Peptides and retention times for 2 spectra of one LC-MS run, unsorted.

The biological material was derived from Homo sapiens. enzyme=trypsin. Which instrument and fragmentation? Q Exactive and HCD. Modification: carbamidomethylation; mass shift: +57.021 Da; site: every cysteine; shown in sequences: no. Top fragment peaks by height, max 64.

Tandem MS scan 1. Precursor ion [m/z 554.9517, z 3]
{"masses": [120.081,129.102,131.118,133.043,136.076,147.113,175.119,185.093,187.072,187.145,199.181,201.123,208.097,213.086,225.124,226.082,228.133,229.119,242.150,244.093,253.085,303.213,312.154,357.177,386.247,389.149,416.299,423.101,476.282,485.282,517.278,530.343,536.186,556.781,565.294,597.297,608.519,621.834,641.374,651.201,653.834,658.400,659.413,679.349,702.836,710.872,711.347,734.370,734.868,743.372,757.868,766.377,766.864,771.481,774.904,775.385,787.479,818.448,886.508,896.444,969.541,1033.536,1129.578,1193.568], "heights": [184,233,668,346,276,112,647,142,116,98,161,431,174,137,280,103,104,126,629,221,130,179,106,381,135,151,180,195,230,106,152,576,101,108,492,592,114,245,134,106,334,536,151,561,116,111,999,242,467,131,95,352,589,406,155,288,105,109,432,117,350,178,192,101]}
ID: IQDLCM[Oxidation]DLQNLKR 99%
Marked peaks:
133.04  imm C(cam)
175.12  y1
201.12  int. DL-CO
225.12  b2-NH3
228.13  int. NL
229.12  int. DL
242.15  b2
244.09  int. QD
303.21  y2
357.18  b3
386.25  y6^2+
389.15  int. DLC
416.30  y3
423.10  int. CM[Oxidation]D
517.28  y8^2+
530.34  y4
536.19  int. DLCM[Oxidation]
565.29  y9-CH4SO^2+
597.30  y9^2+
621.83  y10-CH4SO^2+
641.37  y5-NH3
653.83  y10^2+
658.40  y5
679.35  y11-CH4SO^2+
702.84  y11-NH3^2+
711.35  y11^2+
766.38  y12-H2O^2+
766.86  y12-NH3^2+
771.48  y6
775.39  y12^2+
886.51  y7
1033.54  y8
1129.58  y9-CH4SO
1193.57  y9
RT: 43.2 min

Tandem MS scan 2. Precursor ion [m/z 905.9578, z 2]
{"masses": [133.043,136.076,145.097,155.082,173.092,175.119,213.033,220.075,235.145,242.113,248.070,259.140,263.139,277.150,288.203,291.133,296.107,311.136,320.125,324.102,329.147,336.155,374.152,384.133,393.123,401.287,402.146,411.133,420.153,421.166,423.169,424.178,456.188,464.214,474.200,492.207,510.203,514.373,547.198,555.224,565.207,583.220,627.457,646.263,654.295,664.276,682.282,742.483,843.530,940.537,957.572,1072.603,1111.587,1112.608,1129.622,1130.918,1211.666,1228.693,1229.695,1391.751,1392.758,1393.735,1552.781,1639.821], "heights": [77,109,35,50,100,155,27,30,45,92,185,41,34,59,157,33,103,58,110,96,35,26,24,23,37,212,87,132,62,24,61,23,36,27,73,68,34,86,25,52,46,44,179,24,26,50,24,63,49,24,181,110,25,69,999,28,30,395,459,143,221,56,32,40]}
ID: ATSCYVGDNTDLIILR 99%
Marked peaks:
133.04  imm C(cam)
136.08  imm Y
145.10  a2
155.08  b2-H2O
173.09  b2
175.12  y1
220.08  int. SC-CO
235.15  int. YV-CO
242.11  b3-H2O
248.07  int. SC
263.14  int. YV
288.20  y2
296.11  int. CY-CO
324.10  int. CY
393.12  int. SCY-H2O
401.29  y3
402.15  b4-H2O
411.13  int. SCY
420.15  b4
423.17  int. CYV
510.20  int. SCYV
514.37  y4
555.22  a5
565.21  b5-H2O
583.22  b5
627.46  y5
654.30  a6
664.28  b6-H2O
682.28  b6
742.48  y6
843.53  y7
940.54  y8-NH3
957.57  y8
1072.60  y9
1129.62  y10
1211.67  y11-NH3
1228.69  y11
1229.70  y11 isotope
1391.75  y12
1392.76  y12 isotope
RT: 56.4 min